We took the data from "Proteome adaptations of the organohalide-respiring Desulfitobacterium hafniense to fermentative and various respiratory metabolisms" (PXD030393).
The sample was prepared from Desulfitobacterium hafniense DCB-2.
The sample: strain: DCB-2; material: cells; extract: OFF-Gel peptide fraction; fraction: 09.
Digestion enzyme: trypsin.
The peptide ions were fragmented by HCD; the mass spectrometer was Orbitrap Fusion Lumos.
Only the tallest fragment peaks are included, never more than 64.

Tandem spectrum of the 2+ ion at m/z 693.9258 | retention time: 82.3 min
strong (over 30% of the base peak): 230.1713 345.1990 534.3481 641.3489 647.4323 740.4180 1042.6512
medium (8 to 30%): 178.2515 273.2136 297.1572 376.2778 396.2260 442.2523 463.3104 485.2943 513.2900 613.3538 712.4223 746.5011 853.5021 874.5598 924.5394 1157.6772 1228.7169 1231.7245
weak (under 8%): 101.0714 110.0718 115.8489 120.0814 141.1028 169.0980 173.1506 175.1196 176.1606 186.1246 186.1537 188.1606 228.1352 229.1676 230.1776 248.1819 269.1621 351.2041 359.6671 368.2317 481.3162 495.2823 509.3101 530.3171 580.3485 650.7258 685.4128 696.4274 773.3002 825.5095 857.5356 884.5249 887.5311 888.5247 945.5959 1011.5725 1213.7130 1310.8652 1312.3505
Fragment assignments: y1 (376.2778), y2 (463.3104), y3 (534.3481), y4 (647.4323), y5 (746.5011), y6 (874.5598), y7 (945.5959), y8 (1042.6512), b1 (345.1990), b2 (442.2523), b3 (513.2900), b4 (641.3489), b5 (740.4180), b6 (853.5021), b7 (924.5394), b8 (1011.5725), y6-NH3 (857.5356), b3-H2O (495.2823), a3 (485.2943), a4 (613.3538), a5 (712.4223), a6 (825.5095), precursor-NH3²⁺ (685.4128), int. PA-CO (141.1028), int. PA (169.0980), int. QV (228.1352), int. PAQ (297.1572), int. PAQV (396.2260), int. PAQVL (509.3101), int. PAQVLA (580.3485), imm. Q (101.0714), cleaved tag (230.1713)
Call: [TMT6plex]-DPAQVLASK[TMT6plex]
Posterior probability: 99%
Monoisotopic mass: 1385.8284 Da
Error: +6.2 ppm
Explained intensity: 77%
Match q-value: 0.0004
Protein: Uncharacterized protein (Dhaf_3720, B8FRH6)
Protein positions: 95-103
Protein's organism: Desulfitobacterium hafniense
Neutral mass: 1385.837 Da